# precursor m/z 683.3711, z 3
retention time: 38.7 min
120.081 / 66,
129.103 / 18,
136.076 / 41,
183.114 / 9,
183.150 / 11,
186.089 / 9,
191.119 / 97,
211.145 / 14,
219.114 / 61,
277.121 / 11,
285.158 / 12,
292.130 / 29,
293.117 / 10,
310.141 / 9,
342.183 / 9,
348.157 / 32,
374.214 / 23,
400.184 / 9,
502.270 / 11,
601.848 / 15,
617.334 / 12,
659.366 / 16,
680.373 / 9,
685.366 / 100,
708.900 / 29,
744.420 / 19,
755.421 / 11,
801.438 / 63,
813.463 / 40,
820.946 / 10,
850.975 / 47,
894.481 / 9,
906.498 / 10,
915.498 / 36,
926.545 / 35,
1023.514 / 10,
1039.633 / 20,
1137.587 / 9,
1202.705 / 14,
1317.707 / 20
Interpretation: AFEVNAVDYLLKPVDQAR, confident, 99%
PTMs: none
Calculated mass: 2047.0738 Da
Mass error: +8.6 ppm
Share of listed intensity explained: 79%
Bonds covered: 12 of 17
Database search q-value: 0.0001
Precursor neutral mass: 2047.091 Da
Fragment annotation: 374.214 is y3, 685.366 is y6, 813.463 is y7, 926.545 is y8, 1039.633 is y9, 1202.705 is y10, 601.848 is y10^2+, 659.366 is y11^2+, 708.900 is y12^2+, 744.420 is y13^2+, 801.438 is y14^2+, 850.975 is y15^2+, 915.498 is y16^2+, 219.114 is b2, 348.157 is b3, 906.498 is y16-H2O^2+, 191.119 is a2, 186.089 is int(NA), 277.121 is int(FE), 285.158 is int(VNA), 400.184 is int(NAVD), 120.081 is Imm-F, 136.076 is Imm-Y

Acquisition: The sample was sourced from Desulfofundulus sp. TPOSR. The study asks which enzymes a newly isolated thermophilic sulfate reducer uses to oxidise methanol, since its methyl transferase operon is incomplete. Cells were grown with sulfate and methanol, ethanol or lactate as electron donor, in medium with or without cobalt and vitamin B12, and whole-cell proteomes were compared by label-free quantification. Sample conditions: strain: TPOSR (DSM 110707); genome: GCF_011393055.1; material: cells; treatment: lactate (20 mM) as electron donor; time: mid-exponential phase. For digestion, trypsin was used. Fragmentation was carried out by HCD, with Orbitrap Exploris 480 as the instrument.